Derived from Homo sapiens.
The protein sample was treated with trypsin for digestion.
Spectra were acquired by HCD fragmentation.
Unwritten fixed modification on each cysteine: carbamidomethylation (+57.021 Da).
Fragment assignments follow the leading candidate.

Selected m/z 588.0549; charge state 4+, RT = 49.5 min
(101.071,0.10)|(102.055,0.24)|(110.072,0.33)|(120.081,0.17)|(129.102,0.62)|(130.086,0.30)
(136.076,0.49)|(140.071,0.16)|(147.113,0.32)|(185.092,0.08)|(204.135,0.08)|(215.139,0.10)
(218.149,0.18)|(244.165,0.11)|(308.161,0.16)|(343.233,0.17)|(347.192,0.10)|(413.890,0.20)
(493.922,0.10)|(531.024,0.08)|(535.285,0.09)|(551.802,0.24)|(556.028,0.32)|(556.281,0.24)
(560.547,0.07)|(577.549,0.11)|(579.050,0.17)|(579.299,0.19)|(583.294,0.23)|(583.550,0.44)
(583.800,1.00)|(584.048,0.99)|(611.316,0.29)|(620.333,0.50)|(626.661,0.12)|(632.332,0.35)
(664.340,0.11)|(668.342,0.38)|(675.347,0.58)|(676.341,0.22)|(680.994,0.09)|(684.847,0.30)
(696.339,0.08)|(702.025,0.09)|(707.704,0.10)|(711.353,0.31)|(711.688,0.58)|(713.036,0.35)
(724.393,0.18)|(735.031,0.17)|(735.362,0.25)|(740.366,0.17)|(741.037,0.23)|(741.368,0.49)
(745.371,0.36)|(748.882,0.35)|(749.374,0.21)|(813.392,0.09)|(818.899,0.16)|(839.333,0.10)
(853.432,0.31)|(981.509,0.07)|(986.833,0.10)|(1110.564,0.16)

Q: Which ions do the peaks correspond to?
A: 147.113 y1+; 218.149 y2+; 347.192 y3+; 551.802 y9++; 620.333 y10++; 413.890 y10+++; 684.847 y11++; 748.882 y12++; 813.392 y13++; 632.332 y15+++; 675.347 y16+++; 713.036 y17+++; 611.316 b5+; 724.393 b6+; 853.432 b7+; 981.509 b8+; 668.342 b16+++; 711.353 b17+++; 735.031 b18+++; 129.102 y1-H2O+; 130.086 y1-NH3+; 676.341 y11-NH3++; 740.366 y12-NH3++; 308.161 b3-H2O+; 185.092 a2+; 583.550 precursor-H2O++++; 583.800 precursor-NH3++++; 215.139 int TI; 101.071 imm. Q; 102.055 imm. E; 110.072 imm. H; 584.048 precursor-NH3++++ isotope; 711.688 b17+++ isotope; 735.362 b18+++ isotope

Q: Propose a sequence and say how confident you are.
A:
1. (pyro)-QTIERLEQEHTNRLRDEAK	99%

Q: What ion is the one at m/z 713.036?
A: You are looking at y17+++ at m/z 713.036, which corresponds to the last 17 residues (IERLEQEHTNRLRDEAK), charge 3+.

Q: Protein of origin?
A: STE20-like serine/threonine-protein kinase (SLK, Q9H2G2), residues 887 to 905.

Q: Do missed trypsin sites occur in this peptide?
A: The number of missed sites is 3: after R5, R13 and R15.